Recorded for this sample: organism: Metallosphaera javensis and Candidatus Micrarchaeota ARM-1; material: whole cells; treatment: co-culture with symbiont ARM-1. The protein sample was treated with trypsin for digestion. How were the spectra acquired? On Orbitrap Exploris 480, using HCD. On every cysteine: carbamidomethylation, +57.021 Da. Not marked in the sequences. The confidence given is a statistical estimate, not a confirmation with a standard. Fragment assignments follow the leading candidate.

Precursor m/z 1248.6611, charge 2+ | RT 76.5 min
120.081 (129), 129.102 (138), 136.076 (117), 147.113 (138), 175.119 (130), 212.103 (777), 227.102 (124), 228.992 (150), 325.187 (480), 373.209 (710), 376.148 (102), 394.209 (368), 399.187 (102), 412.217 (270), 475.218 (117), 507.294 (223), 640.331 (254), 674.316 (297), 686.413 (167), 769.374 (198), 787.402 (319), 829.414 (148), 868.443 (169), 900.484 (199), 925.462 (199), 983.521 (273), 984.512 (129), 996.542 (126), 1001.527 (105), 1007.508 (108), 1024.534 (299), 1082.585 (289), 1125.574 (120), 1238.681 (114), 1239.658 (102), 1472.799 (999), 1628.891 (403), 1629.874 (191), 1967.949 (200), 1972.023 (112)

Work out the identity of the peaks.
| m/z | ion |
|---|---|
| 147.113 | y1 +K |
| 373.209 | y3 +PE |
| 686.413 | y6 +LTV |
| 1472.799 | y13 |
| 1628.891 | y15 +GV |
| 1972.023 | y18 +DEV |
| 212.103 | b2 +PN |
| 325.187 | b3 +I |
| 412.217 | b4 +S |
| 640.331 | b6 +ID |
| 769.374 | b7 +E |
| 868.443 | b8 +V |
| 925.462 | b9 +G |
| 1024.534 | b10 +V |
| 129.102 | y1-H2O |
| 394.209 | b4-H2O |
| 507.294 | b5-H2O |
| 1007.508 | b10-NH3 |
| 996.542 | a10 |
| 1239.658 | prec-H2O++ |
| 227.102 | internal PE |
| 376.148 | internal PYD |
| 475.218 | internal VPYD |
| 674.316 | internal PYDVAQ |
| 136.076 | immonium Y |

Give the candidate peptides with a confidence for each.
PNISIDEVGVPYDVAQILTVPEK (confidence 0.99)